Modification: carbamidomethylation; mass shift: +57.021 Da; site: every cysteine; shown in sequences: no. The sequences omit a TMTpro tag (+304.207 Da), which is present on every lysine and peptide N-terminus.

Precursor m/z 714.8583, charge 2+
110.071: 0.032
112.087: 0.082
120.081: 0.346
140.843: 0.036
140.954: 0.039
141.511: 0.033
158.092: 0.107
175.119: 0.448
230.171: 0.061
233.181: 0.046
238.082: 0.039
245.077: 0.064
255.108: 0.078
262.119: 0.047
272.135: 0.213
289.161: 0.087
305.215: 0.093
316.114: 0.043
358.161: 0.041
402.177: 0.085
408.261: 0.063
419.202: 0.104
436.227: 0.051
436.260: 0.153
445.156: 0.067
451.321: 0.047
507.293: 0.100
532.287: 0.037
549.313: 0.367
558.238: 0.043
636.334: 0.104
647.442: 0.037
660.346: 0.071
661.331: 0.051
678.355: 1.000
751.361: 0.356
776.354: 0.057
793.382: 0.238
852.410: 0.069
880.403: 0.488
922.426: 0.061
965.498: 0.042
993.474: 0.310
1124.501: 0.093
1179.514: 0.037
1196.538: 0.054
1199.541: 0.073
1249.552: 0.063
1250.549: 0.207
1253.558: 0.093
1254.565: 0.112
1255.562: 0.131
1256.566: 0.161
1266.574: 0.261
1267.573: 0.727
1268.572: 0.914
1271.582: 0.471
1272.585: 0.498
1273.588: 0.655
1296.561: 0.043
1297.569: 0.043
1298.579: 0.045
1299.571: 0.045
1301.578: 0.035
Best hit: MAEDELFNR [99%]
Modified residues: only the fixed ones; Elemental formula: C55[13C]7H98N14[15N]2O20S; Mass error: -1.3 ppm; Source protein: Nuclear pore complex protein Nup107 (NUP107, P57740); Residues: 414-422; Order taken from the database: M1-A2
Peak labels: 175.119 = y_1, 289.161 = y_2, 436.227 = y_3, 549.313 = y_4, 678.355 = y_5, 793.382 = y_6, 922.426 = y_7, 507.293 = b_2, 636.334 = b_3, 751.361 = b_4, 880.403 = b_5, 158.092 = y_1-NH3, 272.135 = y_2-NH3, 419.202 = y_3-NH3, 532.287 = y_4-NH3, 660.346 = y_5-H2O, 661.331 = y_5-NH3, 776.354 = y_6-NH3, 408.261 = a_1, 852.410 = a_5, 245.077 = int. ED, 262.119 = int. FN, 316.114 = int. AED, 358.161 = int. DEL, 445.156 = int. AEDE, 112.087 = immonium R-NH3, 120.081 = immonium F, 305.215 = whole tag

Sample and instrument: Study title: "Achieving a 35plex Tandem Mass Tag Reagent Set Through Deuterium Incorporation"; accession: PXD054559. The sample comes from Homo sapiens. Protease used: trypsin. Acquired with HCD fragmentation.